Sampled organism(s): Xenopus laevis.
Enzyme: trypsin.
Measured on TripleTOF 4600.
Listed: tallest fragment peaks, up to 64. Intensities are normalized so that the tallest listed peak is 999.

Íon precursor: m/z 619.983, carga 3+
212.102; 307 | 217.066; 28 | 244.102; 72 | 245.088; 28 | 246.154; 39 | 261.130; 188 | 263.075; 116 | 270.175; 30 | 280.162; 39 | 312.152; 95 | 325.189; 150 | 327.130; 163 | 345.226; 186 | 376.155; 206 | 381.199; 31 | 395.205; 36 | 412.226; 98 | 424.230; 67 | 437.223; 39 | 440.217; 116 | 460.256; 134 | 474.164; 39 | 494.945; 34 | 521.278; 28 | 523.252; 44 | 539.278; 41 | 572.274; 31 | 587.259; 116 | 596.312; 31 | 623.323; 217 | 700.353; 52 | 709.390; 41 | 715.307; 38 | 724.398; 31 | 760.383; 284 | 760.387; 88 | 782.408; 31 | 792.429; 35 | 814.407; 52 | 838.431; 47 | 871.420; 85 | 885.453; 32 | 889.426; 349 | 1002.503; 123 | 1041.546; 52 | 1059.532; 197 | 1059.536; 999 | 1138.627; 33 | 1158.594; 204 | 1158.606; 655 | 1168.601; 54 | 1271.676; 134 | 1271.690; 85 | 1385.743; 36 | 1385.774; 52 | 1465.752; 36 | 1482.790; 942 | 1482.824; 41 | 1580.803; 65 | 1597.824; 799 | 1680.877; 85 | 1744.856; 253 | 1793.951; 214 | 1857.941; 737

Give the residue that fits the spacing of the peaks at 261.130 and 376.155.
Difference 115.025, in line with aspartate (D) (residue mass 115.027).

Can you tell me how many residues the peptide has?
Residue count: 16.

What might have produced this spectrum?
IM(ox)DPNIVGLEHYDVAR
P(correct): 0.99

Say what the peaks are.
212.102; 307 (unassigned) | 217.066; 28 (unassigned) | 244.102; 72 (unassigned) | 245.088; 28 (unassigned) | 246.154; 39 (y2) | 261.130; 188 (b2) | 263.075; 116 (int M(ox)D) | 270.175; 30 (unassigned) | 280.162; 39 (unassigned) | 312.152; 95 (unassigned) | 325.189; 150 (int PNI) | 327.130; 163 (unassigned) | 345.226; 186 (y3) | 376.155; 206 (b3) | 381.199; 31 (unassigned) | 395.205; 36 (unassigned) | 412.226; 98 (unassigned) | 424.230; 67 (unassigned) | 437.223; 39 (int GLEH) | 440.217; 116 (int DPNI) | 460.256; 134 (y4) | 474.164; 39 (unassigned) | 494.945; 34 (unassigned) | 521.278; 28 (unassigned) | 523.252; 44 (unassigned) | 539.278; 41 (unassigned) | 572.274; 31 (unassigned) | 587.259; 116 (b5) | 596.312; 31 (unassigned) | 623.323; 217 (y5) | 700.353; 52 (b6) | 709.390; 41 (unassigned) | 715.307; 38 (unassigned) | 724.398; 31 (unassigned) | 760.383; 284 (y6) | 760.387; 88 (unassigned) | 782.408; 31 (unassigned) | 792.429; 35 (b8-CH4SO) | 814.407; 52 (unassigned) | 838.431; 47 (b8-H2O) | 871.420; 85 (y7-H2O) | 885.453; 32 (unassigned) | 889.426; 349 (y7) | 1002.503; 123 (y8) | 1041.546; 52 (unassigned) | 1059.532; 197 (y9) | 1059.536; 999 (unassigned) | 1138.627; 33 (unassigned) | 1158.594; 204 (y10) | 1158.606; 655 (unassigned) | 1168.601; 54 (unassigned) | 1271.676; 134 (y11) | 1271.690; 85 (unassigned) | 1385.743; 36 (y12) | 1385.774; 52 (unassigned) | 1465.752; 36 (y13-NH3) | 1482.790; 942 (y13) | 1482.824; 41 (unassigned) | 1580.803; 65 (y14-NH3) | 1597.824; 799 (y14) | 1680.877; 85 (unassigned) | 1744.856; 253 (y15) | 1793.951; 214 (unassigned) | 1857.941; 737 (parent)